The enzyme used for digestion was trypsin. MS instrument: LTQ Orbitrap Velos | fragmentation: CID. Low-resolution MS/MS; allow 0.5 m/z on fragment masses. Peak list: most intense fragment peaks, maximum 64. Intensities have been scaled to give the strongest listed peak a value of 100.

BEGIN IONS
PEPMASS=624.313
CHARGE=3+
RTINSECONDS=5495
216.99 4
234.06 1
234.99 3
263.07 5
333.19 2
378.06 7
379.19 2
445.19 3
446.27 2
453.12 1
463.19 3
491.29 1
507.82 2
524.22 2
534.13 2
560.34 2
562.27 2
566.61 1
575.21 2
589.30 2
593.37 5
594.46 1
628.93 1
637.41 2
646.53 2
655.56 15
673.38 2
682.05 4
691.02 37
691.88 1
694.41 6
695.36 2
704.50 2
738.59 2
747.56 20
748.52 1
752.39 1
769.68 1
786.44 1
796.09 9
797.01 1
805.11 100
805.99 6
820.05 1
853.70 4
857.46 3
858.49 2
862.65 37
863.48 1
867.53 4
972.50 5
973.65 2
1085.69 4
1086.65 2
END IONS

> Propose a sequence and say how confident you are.
FDDLASHLDYTFLVSK 99%

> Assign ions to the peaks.
263.07 b2, 378.06 b3, 379.19 b3 iso1, 463.19 a4, 507.82 b9(2+), 593.37 y5, 594.46 y5 iso1, 646.53 y11-H2O(2+), 655.56 y11(2+), 691.02 y12(2+), 694.41 y6, 695.36 y6 iso1, 747.56 y13(2+), 796.09 y14-H2O(2+), 805.11 y14(2+), 857.46 y7, 858.49 y7 iso1, 862.65 y15(2+), 972.50 y8, 973.65 y8 iso1, 1085.69 y9, 1086.65 y9 iso1

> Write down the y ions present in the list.
y5, y6, y7, y8, y9, y11, y12, y13, y14 and y15.

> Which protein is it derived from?
Uncharacterized protein (mhp493, Q600G2, Mesomycoplasma hyopneumoniae), residues 422 to 437.

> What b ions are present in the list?
b2, b3 and b9.